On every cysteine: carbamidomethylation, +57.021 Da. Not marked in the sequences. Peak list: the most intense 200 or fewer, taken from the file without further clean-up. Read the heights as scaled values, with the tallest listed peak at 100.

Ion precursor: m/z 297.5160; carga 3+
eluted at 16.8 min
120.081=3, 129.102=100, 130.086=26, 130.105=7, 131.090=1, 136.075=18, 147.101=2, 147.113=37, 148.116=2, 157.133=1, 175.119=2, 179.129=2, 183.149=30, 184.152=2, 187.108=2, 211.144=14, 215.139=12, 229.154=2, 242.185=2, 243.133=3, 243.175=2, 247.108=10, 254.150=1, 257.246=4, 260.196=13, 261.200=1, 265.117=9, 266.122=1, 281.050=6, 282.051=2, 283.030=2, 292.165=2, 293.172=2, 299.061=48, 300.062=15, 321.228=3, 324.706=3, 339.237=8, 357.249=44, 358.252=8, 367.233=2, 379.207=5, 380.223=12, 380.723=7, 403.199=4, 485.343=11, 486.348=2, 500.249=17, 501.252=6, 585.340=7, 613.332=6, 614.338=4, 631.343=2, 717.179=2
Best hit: LEYKPIK - 0.99
Formula: C43H71N9O11
Theoretical neutral mass: 889.5273 Da
Bond coverage: 5 of 6
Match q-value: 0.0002
Organism: Homo sapiens
Stretches of unproven order: L1-E2
Peak identities: 129.102: y1-H2O, 130.086: y1-NH3, 130.105: y1-H2O+i, 131.090: y1-NH3+i, 136.075: Imm-Y, 147.113: y1, 148.116: y1+i, 179.129: y3^2, 183.149: int PI-CO, 184.152: int PI-CO+i, 211.144: int PI, 215.139: a2, 242.185: y2-H2O, 243.133: b2, 243.175: y4^2, 260.196: y2, 261.200: y2+i, 292.165: int YK, 324.706: y5^2, 339.237: y3-H2O, 357.249: y3, 358.252: y3+i, 380.223: y6-H2O^2, 380.723: y6-H2O^2+i, 485.343: y4, 486.348: y4+i, 613.332: b5-H2O, 614.338: b5-H2O+i, 631.343: b5

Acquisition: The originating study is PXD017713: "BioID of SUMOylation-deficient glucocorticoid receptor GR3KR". The analysed material came from Homo sapiens. Sample details: strain: Flp-In 293 T-REx; material: cells; genotype: BirA*-GR3KR SUMOylation-deficient glucocorticoid receptor (K277,293,703R), tetracycline-inducible; treatment: vehicle (ethanol); time: 6 h; extract: Strep-Tactin biotin pull-down. For digestion, trypsin was used. Precursors were fragmented using HCD; instrument: LTQ Orbitrap Elite.